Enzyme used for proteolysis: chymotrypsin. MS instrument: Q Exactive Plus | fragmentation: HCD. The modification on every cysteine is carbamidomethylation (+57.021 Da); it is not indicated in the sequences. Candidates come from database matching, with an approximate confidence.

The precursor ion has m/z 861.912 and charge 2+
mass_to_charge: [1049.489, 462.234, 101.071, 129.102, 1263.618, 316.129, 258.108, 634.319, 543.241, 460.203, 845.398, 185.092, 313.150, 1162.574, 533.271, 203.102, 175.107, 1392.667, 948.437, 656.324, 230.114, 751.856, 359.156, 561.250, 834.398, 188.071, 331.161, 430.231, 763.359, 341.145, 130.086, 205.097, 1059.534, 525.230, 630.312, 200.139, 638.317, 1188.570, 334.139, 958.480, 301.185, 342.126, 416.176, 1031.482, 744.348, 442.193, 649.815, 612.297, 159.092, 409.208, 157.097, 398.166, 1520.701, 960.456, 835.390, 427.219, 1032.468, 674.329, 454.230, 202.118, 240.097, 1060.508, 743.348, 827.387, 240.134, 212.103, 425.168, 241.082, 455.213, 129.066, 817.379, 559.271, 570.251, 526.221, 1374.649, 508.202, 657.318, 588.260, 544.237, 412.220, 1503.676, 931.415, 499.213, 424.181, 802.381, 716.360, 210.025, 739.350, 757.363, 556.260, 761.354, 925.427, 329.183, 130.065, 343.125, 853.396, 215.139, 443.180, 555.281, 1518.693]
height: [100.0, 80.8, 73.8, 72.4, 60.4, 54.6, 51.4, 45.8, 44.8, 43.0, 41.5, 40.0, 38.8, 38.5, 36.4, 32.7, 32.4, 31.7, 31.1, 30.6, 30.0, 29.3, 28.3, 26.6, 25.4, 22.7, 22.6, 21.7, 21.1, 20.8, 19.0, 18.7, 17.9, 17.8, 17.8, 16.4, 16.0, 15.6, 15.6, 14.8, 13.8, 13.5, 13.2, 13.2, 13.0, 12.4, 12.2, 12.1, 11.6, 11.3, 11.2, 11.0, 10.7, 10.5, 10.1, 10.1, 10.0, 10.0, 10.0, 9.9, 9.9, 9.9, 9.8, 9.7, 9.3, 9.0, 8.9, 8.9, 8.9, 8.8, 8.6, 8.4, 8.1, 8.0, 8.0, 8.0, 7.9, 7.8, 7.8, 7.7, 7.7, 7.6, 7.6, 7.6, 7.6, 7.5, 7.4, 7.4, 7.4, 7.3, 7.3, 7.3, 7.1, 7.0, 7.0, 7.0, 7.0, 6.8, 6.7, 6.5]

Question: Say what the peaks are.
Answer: 205.10 y1, 334.14 y2, 462.23 y3, 533.27 y4, 634.32 y5, 763.36 y6, 834.40 y7, 948.44 y8, 1049.49 y9, 1162.57 y10, 1263.62 y11, 1392.67 y12, 203.10 b2, 331.16 b3, 460.20 b4, 561.25 b5, 674.33 b6, 960.46 b9, 316.13 y2-H2O, 817.38 y7-NH3, 931.42 y8-NH3, 1031.48 y9-H2O, 1032.47 y9-NH3, 1374.65 y12-H2O, 751.86 y13-H2O++, 802.38 y14-H2O++, 185.09 b2-H2O, 313.15 b3-H2O, 442.19 b4-H2O, 443.18 b4-NH3, 543.24 b5-H2O, 656.32 b6-H2O, 175.11 a2, 853.40 precursor-NH3++, 200.14 AK internal, 202.12 TQ-CO internal, 212.10 TQ-H2O internal, 215.14 TI internal, 230.11 TQ internal, 240.10 QE-H2O internal, 258.11 QE internal, 301.19 TAK internal, 329.18 ITN internal, 341.15 TQE-H2O internal, 359.16 TQE internal, 416.18 TNAE internal, 430.23 TITN internal, 101.07 Imm-Q, 159.09 Imm-W

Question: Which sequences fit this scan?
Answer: TTQETITNAETAKEW
Confidence: very strong

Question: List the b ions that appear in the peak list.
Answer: b2, b3, b4, b5, b6 and b9.